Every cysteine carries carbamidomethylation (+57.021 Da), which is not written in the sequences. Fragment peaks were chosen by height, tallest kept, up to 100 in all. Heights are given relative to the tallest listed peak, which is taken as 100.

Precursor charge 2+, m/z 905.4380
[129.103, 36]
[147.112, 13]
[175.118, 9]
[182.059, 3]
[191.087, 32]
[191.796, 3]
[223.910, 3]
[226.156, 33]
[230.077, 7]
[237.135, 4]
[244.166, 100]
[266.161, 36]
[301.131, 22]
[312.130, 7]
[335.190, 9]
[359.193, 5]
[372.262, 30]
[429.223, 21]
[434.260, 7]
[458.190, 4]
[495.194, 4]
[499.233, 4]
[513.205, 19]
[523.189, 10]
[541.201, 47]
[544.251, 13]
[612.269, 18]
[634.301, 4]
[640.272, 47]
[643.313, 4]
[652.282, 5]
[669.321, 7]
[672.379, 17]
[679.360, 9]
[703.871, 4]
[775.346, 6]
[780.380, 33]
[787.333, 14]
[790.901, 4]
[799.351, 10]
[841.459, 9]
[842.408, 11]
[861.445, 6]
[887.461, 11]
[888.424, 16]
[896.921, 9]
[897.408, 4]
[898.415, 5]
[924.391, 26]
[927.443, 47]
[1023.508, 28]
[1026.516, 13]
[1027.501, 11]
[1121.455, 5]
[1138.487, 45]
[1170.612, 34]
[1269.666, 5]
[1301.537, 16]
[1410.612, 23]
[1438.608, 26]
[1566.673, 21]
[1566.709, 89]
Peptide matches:
  NDSSHVFHVDYHKPK: 99%
Mods: none
From protein: Adenylate kinase (adk, A0ABY3Z3L6)
Organism: Streptomyces rimosus
Order not fixed by the main ion series: N1-D2, V9-D10
Identified fragments:
  129.10 y1-H2O+
  147.11 y1+
  226.16 y2-H2O+
  230.08 b2+
  237.14 int(HV)
  244.17 y2+
  266.16 int(HK)
  301.13 int(YH)
  312.13 int(SSH)
  372.26 y3+
  429.22 int(YHK)
  499.23 int(FHVD)
  513.21 a5+
  523.19 b5-H2O+
  541.20 b5+
  544.25 int(DYHK)
  612.27 a6+
  640.27 b6+
  672.38 y5+
  703.87 y11++
  775.35 b13-NH3++
  787.33 b7+
  790.90 y13++
  896.92 prec-NH3++
  924.39 b8+
  1121.46 b10-NH3+
  1138.49 b10+
  1170.61 y9+
  1269.67 y10+
  1301.54 b11+
  1410.61 a12+
  1438.61 b12+
  1566.71 b13+

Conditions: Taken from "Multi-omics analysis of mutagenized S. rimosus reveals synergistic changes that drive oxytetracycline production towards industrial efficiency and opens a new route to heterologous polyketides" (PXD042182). Sample species: Streptomyces rimosus subsp. rimosus. Peptides were generated by digestion with trypsin. Run on Q Exactive HF. Peaks come from MaxQuant's processed lists, in which most multiply charged fragments are given as 1+.